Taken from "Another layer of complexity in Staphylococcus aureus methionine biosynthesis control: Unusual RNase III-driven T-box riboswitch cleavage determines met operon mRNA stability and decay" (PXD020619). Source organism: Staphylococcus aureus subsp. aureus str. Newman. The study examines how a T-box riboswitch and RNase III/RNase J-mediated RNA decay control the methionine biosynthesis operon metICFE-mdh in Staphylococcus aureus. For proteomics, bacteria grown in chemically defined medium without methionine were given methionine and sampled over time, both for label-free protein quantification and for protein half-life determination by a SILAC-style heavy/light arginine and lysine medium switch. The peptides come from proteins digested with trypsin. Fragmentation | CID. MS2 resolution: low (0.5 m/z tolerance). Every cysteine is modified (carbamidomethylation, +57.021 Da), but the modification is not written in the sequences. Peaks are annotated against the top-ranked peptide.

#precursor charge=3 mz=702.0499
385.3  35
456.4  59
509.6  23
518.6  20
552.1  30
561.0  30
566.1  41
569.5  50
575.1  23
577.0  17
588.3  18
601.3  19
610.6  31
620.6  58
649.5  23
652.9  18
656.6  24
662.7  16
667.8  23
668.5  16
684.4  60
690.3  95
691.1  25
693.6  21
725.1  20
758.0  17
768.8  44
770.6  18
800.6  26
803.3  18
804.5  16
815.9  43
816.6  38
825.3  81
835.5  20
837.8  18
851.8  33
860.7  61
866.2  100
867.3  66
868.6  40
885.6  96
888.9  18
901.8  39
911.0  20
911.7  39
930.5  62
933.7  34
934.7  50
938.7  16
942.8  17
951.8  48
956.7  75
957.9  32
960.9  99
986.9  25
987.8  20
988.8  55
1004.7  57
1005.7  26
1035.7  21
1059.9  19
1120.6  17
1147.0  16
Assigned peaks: 385.3 (y3 +TVR(+10.01)); 456.4 (y4 +A); 569.5 (y5 +L); 656.6 (y6 +S); 770.6 (y7 +N); 885.6 (y8 +D); 956.7 (y9 +A); 938.7 (y18++); 649.5 (b6); 934.7 (b9 +DAV); 1035.7 (b10 +T); 518.6 (b10++); 575.1 (b11++ +L); 610.6 (b12++ +A); 725.1 (b14++ +DN); 768.8 (b15++ +S); 825.3 (b16++ +L); 860.7 (b17++ +A); 911.0 (b18++ +T); 960.9 (b19++ +V); 577.0 (y11-H2O++); 509.6 (b10-H2O++); 957.9 (y9 13C)
Putative peptide: LDK(+8.01)ANVDAVTLADNSLATVR(+10.01), 0.99
PTMs: a heavy SILAC label on K3 and a heavy SILAC label on R20
Monoisotopic mass: 2103.1291 Da
Precursor mass error: -0.6 ppm
Bonds covered: 13 of 19
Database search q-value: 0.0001
Organism: Staphylococcus aureus
Residues whose order the peaks leave open: L1-D2, K3-V6, D7-V9